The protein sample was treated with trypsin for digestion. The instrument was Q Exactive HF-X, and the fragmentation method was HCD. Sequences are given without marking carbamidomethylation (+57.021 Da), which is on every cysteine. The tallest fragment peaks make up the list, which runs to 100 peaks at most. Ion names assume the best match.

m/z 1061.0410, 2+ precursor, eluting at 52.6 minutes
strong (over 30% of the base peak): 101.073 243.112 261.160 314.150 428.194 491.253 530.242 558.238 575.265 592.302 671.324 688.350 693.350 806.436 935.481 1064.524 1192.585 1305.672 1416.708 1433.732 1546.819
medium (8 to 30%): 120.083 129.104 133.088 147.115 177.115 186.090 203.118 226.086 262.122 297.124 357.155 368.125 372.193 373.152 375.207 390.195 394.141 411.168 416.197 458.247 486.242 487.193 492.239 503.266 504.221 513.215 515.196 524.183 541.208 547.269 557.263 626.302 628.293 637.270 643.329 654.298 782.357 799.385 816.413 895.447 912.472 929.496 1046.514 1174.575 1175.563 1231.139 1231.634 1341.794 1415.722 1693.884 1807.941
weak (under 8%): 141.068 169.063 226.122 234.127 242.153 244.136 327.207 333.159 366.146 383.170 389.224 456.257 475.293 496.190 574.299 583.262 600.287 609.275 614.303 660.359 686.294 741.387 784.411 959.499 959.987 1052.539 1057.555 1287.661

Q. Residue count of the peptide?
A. Its length is 18 residues.

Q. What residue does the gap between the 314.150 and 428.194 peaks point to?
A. Gap 114.044: asparagine (N), residue mass 114.043.

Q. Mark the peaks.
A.
ion	m/z
y1	147.12
y2	261.16
y4	491.25
y5	592.30
y6	693.35
y7	806.44
y8	935.48
y9	1064.52
y10	1192.59
y11	1305.67
y12	1433.73
y13	1546.82
y14	1693.88
y15	1807.94
b2	186.09
b3	314.15
b4	428.19
b5	575.27
b6	688.35
b7	816.41
b8	929.50
b9	1057.56
y1-18	129.10
y3-18	372.19
y9-18	1046.51
y10-18	1174.58
y10-17	1175.56
y11-18	1287.66
y12-18	1415.72
y12-17	1416.71
y16-18^2	959.50
y16-17^2	959.99
b2-17	169.06
b3-17	297.12
b4-17	411.17
b5-17	558.24
b6-17	671.32
b7-17	799.39
b8-17	912.47
a5	547.27
a6	660.36
internal NF-28	234.13
internal IQ	242.15
internal NQ	243.11
internal NF	262.12
internal NQN	357.16
internal NFI	375.21
internal FIQ	389.22
internal QNFI	503.27
immonium Q	101.07
immonium F	120.08

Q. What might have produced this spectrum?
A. ANQNFIQLQEELTTTENK
Estimated confidence: 99%

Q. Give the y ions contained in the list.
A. y1, y2, y4, y5, y6, y7, y8, y9, y10, y11, y12, y13, y14 and y15.

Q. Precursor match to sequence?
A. The expected m/z is 1061.0266, making the error +13.6 ppm.